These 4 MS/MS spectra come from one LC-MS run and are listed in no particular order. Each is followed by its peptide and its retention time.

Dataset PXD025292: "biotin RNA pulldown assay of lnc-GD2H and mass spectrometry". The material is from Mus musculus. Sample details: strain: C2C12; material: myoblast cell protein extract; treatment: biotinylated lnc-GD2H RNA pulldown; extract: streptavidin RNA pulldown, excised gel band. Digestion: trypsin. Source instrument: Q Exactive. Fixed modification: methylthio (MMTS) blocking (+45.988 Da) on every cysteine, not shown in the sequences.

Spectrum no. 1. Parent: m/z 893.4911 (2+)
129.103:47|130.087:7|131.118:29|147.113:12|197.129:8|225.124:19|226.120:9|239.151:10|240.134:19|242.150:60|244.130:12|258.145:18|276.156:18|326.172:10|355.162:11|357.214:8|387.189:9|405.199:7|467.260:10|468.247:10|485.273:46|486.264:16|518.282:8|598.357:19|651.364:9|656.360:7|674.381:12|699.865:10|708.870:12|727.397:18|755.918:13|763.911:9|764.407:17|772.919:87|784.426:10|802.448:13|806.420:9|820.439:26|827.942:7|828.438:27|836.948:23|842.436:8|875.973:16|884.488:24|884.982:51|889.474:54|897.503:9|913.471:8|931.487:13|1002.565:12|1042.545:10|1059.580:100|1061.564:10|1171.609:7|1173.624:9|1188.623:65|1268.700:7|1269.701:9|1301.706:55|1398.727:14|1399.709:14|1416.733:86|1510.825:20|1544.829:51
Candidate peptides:
#1 LQKDLEGLSQRLEEK	firm, 99%
Peaks accounted for:
129.103:47 "y1-H2O"|130.087:7 "y1-NH3"|131.118:29 "n/a"|147.113:12 "y1"|197.129:8 "n/a"|225.124:19 "b2-NH3"|226.120:9 "n/a"|239.151:10 "n/a"|240.134:19 "n/a"|242.150:60 "b2"|244.130:12 "KD internal"|258.145:18 "y2-H2O"|276.156:18 "y2"|326.172:10 "n/a"|355.162:11 "n/a"|357.214:8 "KDL internal"|387.189:9 "y3-H2O"|405.199:7 "y3"|467.260:10 "b4-H2O"|468.247:10 "b4-NH3"|485.273:46 "b4"|486.264:16 "n/a"|518.282:8 "y4"|598.357:19 "b5"|651.364:9 "n/a"|656.360:7 "n/a"|674.381:12 "y5"|699.865:10 "y12-H2O 2+"|708.870:12 "y12 2+"|727.397:18 "b6"|755.918:13 "b13 2+"|763.911:9 "y13-H2O 2+"|764.407:17 "y13-NH3 2+"|772.919:87 "y13 2+"|784.426:10 "b7"|802.448:13 "y6"|806.420:9 "n/a"|820.439:26 "b14 2+"|827.942:7 "y14-H2O 2+"|828.438:27 "y14-NH3 2+"|836.948:23 "y14 2+"|842.436:8 "n/a"|875.973:16 "n/a"|884.488:24 "precursor-H2O 2+"|884.982:51 "precursor-NH3 2+"|889.474:54 "y7"|897.503:9 "b8"|913.471:8 "n/a"|931.487:13 "n/a"|1002.565:12 "y8"|1042.545:10 "y9-NH3"|1059.580:100 "y9"|1061.564:10 "n/a"|1171.609:7 "n/a"|1173.624:9 "n/a"|1188.623:65 "y10"|1268.700:7 "b11"|1269.701:9 "b11 M+1"|1301.706:55 "y11"|1398.727:14 "y12-H2O"|1399.709:14 "y12-NH3"|1416.733:86 "y12"|1510.825:20 "b13"|1544.829:51 "y13"
RT: 37.9 min

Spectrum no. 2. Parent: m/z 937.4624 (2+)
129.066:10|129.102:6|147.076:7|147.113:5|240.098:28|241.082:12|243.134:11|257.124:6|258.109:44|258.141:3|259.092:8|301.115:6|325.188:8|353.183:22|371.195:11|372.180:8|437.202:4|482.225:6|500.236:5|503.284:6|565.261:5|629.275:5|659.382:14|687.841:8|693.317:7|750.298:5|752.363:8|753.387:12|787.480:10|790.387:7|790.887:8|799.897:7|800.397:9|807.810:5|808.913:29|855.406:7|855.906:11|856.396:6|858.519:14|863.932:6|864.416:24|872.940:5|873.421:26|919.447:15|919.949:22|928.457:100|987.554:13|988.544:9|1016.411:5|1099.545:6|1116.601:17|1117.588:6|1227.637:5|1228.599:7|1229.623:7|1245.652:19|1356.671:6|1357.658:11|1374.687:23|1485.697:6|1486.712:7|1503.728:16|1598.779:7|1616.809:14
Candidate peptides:
#1 EQLEEEEEAKRNLEK	firm, 99%
Peaks accounted for:
129.066:10 "n/a"|129.102:6 "y1-H2O"|147.076:7 "n/a"|147.113:5 "y1"|240.098:28 "b2-H2O"|241.082:12 "b2-NH3"|243.134:11 "LE internal"|257.124:6 "n/a"|258.109:44 "b2"|258.141:3 "y2-H2O"|259.092:8 "EE internal"|301.115:6 "n/a"|325.188:8 "n/a"|353.183:22 "b3-H2O"|371.195:11 "b3"|372.180:8 "LEE internal"|437.202:4 "n/a"|482.225:6 "b4-H2O"|500.236:5 "b4"|503.284:6 "y4"|565.261:5 "n/a"|629.275:5 "b5"|659.382:14 "y5"|687.841:8 "y11 2+"|693.317:7 "n/a"|750.298:5 "n/a"|752.363:8 "y12 2+"|753.387:12 "n/a"|787.480:10 "y6"|790.387:7 "n/a"|790.887:8 "b13-H2O 2+"|799.897:7 "b13 2+"|800.397:9 "y13-NH3 2+"|807.810:5 "n/a"|808.913:29 "y13 2+"|855.406:7 "b14-H2O 2+"|855.906:11 "b14-NH3 2+"|856.396:6 "n/a"|858.519:14 "y7"|863.932:6 "y14-H2O 2+"|864.416:24 "b14 2+"|872.940:5 "y14 2+"|873.421:26 "n/a"|919.447:15 "n/a"|919.949:22 "n/a"|928.457:100 "precursor-H2O 2+"|987.554:13 "y8"|988.544:9 "n/a"|1016.411:5 "b8"|1099.545:6 "n/a"|1116.601:17 "y9"|1117.588:6 "n/a"|1227.637:5 "y10-H2O"|1228.599:7 "y10-NH3"|1229.623:7 "n/a"|1245.652:19 "y10"|1356.671:6 "y11-H2O"|1357.658:11 "y11-NH3"|1374.687:23 "y11"|1485.697:6 "b12"|1486.712:7 "y12-NH3"|1503.728:16 "y12"|1598.779:7 "b13"|1616.809:14 "y13"
RT: 26.2 min

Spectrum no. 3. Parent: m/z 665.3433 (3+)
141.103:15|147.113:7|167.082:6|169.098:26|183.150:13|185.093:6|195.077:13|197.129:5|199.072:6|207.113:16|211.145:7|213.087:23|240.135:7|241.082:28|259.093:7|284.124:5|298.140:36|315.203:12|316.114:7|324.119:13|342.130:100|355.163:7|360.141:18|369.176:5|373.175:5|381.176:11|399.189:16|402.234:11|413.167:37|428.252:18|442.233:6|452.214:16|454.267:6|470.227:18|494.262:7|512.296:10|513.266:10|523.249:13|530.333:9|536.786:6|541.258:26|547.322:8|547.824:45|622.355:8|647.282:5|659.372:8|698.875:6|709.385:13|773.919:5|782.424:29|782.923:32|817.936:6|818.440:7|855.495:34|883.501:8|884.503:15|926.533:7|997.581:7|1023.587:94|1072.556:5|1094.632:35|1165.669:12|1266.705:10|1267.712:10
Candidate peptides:
#1 [Acetyl]-SETAPAETAAPAPVEKSPAK	firm, 99%
Peaks accounted for:
141.103:15 "AP-CO internal"|147.113:7 "y1"|167.082:6 "SP-H2O internal"|169.098:26 "AP internal"|183.150:13 "n/a"|185.093:6 "SP internal"|195.077:13 "n/a"|197.129:5 "PV internal"|199.072:6 "n/a"|207.113:16 "n/a"|211.145:7 "n/a"|213.087:23 "n/a"|240.135:7 "APA internal"|241.082:28 "b2-H2O"|259.093:7 "b2"|284.124:5 "n/a"|298.140:36 "PAE internal"|315.203:12 "y3"|316.114:7 "n/a"|324.119:13 "n/a"|342.130:100 "b3-H2O"|355.163:7 "n/a"|360.141:18 "b3"|369.176:5 "APAE internal"|373.175:5 "AETA internal"|381.176:11 "n/a"|399.189:16 "ETAP internal"|402.234:11 "y4"|413.167:37 "b4-H2O"|428.252:18 "y8 2+"|442.233:6 "EKSP internal"|452.214:16 "n/a"|454.267:6 "PVEK internal"|470.227:18 "PAETA internal"|494.262:7 "PAPVE internal"|512.296:10 "y10 2+"|513.266:10 "n/a"|523.249:13 "n/a"|530.333:9 "y5"|536.786:6 "n/a"|541.258:26 "n/a"|547.322:8 "n/a"|547.824:45 "n/a"|622.355:8 "PAPVEK internal"|647.282:5 "n/a"|659.372:8 "y6"|698.875:6 "n/a"|709.385:13 "n/a"|773.919:5 "n/a"|782.424:29 "y16 2+"|782.923:32 "y16 2+ M+1"|817.936:6 "y17 2+"|818.440:7 "y17 2+ M+1"|855.495:34 "y8"|883.501:8 "n/a"|884.503:15 "n/a"|926.533:7 "y9"|997.581:7 "n/a"|1023.587:94 "y10"|1072.556:5 "n/a"|1094.632:35 "y11"|1165.669:12 "y12"|1266.705:10 "y13"|1267.712:10 "y13 M+1"
RT: 26.7 min

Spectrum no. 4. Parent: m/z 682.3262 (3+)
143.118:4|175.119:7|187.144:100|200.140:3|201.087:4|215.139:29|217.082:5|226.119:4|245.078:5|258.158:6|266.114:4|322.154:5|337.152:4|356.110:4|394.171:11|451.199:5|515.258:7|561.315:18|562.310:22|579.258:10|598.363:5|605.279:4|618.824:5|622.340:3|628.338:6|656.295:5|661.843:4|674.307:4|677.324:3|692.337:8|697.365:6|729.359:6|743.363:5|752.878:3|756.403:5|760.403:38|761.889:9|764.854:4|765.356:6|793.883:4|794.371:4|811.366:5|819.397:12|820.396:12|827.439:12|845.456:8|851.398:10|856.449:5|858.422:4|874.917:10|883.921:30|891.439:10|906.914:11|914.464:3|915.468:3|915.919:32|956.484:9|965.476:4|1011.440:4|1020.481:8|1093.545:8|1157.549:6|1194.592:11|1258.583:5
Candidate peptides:
#1 TLEDEAKTHEAQIQEM[Oxidation]R	firm, 99%
Peaks accounted for:
143.118:4 "n/a"|175.119:7 "y1"|187.144:100 "a2"|200.140:3 "AK internal"|201.087:4 "EA internal"|215.139:29 "b2"|217.082:5 "ED-CO internal"|226.119:4 "n/a"|245.078:5 "ED internal"|258.158:6 "y2-CH4SO"|266.114:4 "n/a"|322.154:5 "y2"|337.152:4 "n/a"|356.110:4 "n/a"|394.171:11 "n/a"|451.199:5 "y3"|515.258:7 "y4-CH4SO"|561.315:18 "n/a"|562.310:22 "n/a"|579.258:10 "y4"|598.363:5 "n/a"|605.279:4 "n/a"|618.824:5 "n/a"|622.340:3 "n/a"|628.338:6 "y5-CH4SO"|656.295:5 "n/a"|661.843:4 "n/a"|674.307:4 "n/a"|677.324:3 "b12 2+"|692.337:8 "y5"|697.365:6 "y12-CH4SO 2+"|729.359:6 "y12 2+"|743.363:5 "n/a"|752.878:3 "n/a"|756.403:5 "y6-CH4SO"|760.403:38 "n/a"|761.889:9 "y13-CH4SO 2+"|764.854:4 "n/a"|765.356:6 "n/a"|793.883:4 "y13 2+"|794.371:4 "n/a"|811.366:5 "n/a"|819.397:12 "y14-CH4SO 2+"|820.396:12 "y6"|827.439:12 "y7-CH4SO"|845.456:8 "n/a"|851.398:10 "y14 2+"|856.449:5 "n/a"|858.422:4 "n/a"|874.917:10 "n/a"|883.921:30 "y15-CH4SO 2+"|891.439:10 "y7"|906.914:11 "y15-H2O 2+"|914.464:3 "n/a"|915.468:3 "n/a"|915.919:32 "y15 2+"|956.484:9 "y8-CH4SO"|965.476:4 "n/a"|1011.440:4 "n/a"|1020.481:8 "y8"|1093.545:8 "y9-CH4SO"|1157.549:6 "y9"|1194.592:11 "y10-CH4SO"|1258.583:5 "y10"
RT: 37.8 min